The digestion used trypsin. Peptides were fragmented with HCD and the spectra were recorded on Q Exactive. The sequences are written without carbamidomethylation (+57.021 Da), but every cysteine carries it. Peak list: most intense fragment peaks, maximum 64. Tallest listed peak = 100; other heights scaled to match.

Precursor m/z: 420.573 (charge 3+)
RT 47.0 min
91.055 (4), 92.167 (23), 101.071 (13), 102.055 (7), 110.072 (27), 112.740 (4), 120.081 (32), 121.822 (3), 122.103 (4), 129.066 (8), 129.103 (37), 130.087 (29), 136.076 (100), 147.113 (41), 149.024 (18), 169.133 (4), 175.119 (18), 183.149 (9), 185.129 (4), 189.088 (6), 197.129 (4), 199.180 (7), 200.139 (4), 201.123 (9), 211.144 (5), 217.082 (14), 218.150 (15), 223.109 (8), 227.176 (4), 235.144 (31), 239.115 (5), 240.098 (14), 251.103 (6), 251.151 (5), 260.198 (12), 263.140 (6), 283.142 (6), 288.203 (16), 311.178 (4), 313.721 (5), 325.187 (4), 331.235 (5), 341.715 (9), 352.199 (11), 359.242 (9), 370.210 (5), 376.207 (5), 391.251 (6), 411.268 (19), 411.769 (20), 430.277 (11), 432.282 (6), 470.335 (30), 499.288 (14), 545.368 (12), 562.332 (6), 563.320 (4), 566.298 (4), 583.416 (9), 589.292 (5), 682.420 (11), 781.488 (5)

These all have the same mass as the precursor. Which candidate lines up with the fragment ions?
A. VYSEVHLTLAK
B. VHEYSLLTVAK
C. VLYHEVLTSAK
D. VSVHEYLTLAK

A, i.e. VYSEVHLTLAK. Matched b and y fragment ions: 11 for A, 2 for B, 2 for C and 5 for D.

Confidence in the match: 99%
Fragment ions:
m/z 102.055: imm E
m/z 110.072: imm H
m/z 129.103: y1-18
m/z 130.087: y1-17
m/z 136.076: imm Y
m/z 147.113: y1
m/z 185.129: internal LA
m/z 189.088: internal SE-28
m/z 200.139: y2-18
m/z 201.123: y2-17
m/z 217.082: internal SE
m/z 218.150: y2
m/z 223.109: internal YS-28
m/z 235.144: a2
m/z 251.103: internal YS
m/z 251.151: internal HL
m/z 263.140: b2
m/z 331.235: y3
m/z 341.715: y6(2+)
m/z 352.199: internal HLT
m/z 391.251: y7(2+)
m/z 432.282: y4
m/z 499.288: y9(2+)
m/z 545.368: y5
m/z 682.420: y6
m/z 781.488: y7